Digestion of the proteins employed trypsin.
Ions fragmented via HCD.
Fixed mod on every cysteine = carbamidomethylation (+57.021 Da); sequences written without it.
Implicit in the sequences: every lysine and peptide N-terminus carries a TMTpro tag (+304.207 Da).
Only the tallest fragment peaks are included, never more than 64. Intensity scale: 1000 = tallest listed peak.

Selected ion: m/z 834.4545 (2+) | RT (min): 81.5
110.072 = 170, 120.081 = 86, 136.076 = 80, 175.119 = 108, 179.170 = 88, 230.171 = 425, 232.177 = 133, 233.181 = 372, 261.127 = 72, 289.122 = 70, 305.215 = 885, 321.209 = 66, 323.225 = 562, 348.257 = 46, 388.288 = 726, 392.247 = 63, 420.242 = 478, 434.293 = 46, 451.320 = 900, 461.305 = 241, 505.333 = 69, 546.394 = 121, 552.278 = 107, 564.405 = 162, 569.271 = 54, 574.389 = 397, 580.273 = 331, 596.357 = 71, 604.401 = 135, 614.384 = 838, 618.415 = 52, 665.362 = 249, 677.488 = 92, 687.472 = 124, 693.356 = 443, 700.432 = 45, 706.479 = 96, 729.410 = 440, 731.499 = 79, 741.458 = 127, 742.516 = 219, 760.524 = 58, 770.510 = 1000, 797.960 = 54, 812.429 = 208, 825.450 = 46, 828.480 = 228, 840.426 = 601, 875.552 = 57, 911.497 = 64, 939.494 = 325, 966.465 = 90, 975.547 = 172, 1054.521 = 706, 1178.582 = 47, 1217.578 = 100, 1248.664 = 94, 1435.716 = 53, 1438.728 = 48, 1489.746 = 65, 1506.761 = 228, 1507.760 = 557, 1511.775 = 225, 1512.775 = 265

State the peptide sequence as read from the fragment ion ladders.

Converting the precursor at m/z 834.4545 (2+) to neutral mass gives 1666.894 Da.

Starting from water plus a proton (19.018), the y series reads from the C-terminus:
y1 451.320: +432.302 = K(+304.21)
y2 614.384: +163.064 = Y
y3 729.410: +115.026 = D
y4 828.480: +99.070 = V
y5 975.547: +147.067 = F
y7 1248.664: +273.117 = a mass that would fit C(+57.02) + L/I, or S + W
Interval from the last y ion to the full peptide (MH+): 419.24 = D with the terminal +304.21

Take a proton (1.007) as the start and read the b series from the N-terminus:
b1 420.242: +419.235 = D with the terminal +304.21
b2 580.273: +160.031 = C(+57.02)
b3 693.356: +113.083 = L/I
b4 840.426: +147.070 = F
b5 939.494: +99.068 = V
b6 1054.521: +115.027 = D
b7 1217.578: +163.057 = Y
Interval from the last b ion to the full peptide (MH+ less H2O): 432.31 = K(+304.21)

The peptide comes out as DCLFVDYK, calculated mass 1666.889 Da. Note that the steps do not separate L from I.

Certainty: 99%
Fragment annotation:
- immonium F, 120.08
- immonium Y, 136.08
- intact tag, 305.22
- a1, 392.25
- b1, 420.24
- y1-NH3, 434.29
- y1, 451.32
- a2, 552.28
- b2, 580.27
- y2, 614.38
- a3, 665.36
- b3, 693.36
- y3, 729.41
- a4, 812.43
- p-H2O^2, 825.45
- y4, 828.48
- b4, 840.43
- a5, 911.50
- b5, 939.49
- y5, 975.55
- b6, 1054.52
- b7, 1217.58
- y7, 1248.66